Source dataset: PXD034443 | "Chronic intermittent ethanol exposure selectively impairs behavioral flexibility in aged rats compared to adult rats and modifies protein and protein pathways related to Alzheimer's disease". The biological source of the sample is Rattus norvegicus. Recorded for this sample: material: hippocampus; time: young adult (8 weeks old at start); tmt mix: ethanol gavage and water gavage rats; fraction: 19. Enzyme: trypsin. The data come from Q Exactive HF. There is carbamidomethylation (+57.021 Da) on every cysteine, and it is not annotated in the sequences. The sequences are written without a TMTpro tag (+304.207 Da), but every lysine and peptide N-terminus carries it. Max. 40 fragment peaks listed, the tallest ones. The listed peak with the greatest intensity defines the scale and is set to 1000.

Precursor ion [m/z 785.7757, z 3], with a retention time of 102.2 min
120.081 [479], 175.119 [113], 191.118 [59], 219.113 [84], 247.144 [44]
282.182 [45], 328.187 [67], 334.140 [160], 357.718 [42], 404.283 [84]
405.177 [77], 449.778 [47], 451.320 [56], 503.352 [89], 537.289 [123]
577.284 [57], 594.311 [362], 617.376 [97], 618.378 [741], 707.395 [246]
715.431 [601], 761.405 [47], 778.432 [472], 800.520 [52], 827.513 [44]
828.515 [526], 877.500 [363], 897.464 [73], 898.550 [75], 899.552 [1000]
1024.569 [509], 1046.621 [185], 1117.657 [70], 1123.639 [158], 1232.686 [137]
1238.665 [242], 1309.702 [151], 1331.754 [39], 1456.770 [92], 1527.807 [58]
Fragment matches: [(175.119, "y(1)+ +R"), (537.289, "y(4)+ +PQH"), (594.311, "y(5)+ +G"), (707.395, "y(6)+ +L"), (778.432, "y(7)+ +A"), (877.500, "y(8)+ +V"), (1024.569, "y(9)+ +F"), (1123.639, "y(10)+ +V"), (1238.665, "y(11)+ +D"), (1309.702, "y(12)+ +A"), (1456.770, "y(13)+ +F"), (1527.807, "y(14)+ +A"), (404.283, "b(1)+ +V"), (503.352, "b(2)+ +V"), (618.378, "b(3)+ +D"), (715.431, "b(4)+ +P"), (828.515, "b(5)+ +L"), (899.552, "b(6)+ +A"), (1046.621, "b(7)+ +F"), (1117.657, "b(8)+ +A"), (1232.686, "b(9)+ +D"), (1331.754, "b(10)+ +V"), (577.284, "y(5)-NH3+"), (761.405, "y(7)-NH3+"), (800.520, "a(5)+"), (191.118, "int AF-CO"), (219.113, "int AF"), (247.144, "int VF"), (282.182, "int PLA"), (334.140, "int FAD"), (405.177, "int AFAD"), (120.081, "immonium F")]
Proposed sequence: VVDPLAFADVFVALGPQHR (secure, 99%)
Modified residues: only the fixed ones
Molecular formula: C104[13C]7H172N26[15N]2O28
Monoisotopic mass: 2354.3071 Da
Error: -0.8 ppm
Bond coverage: 16 of 18
Organism: Rattus norvegicus
Order not shown by the fragments: P16-H18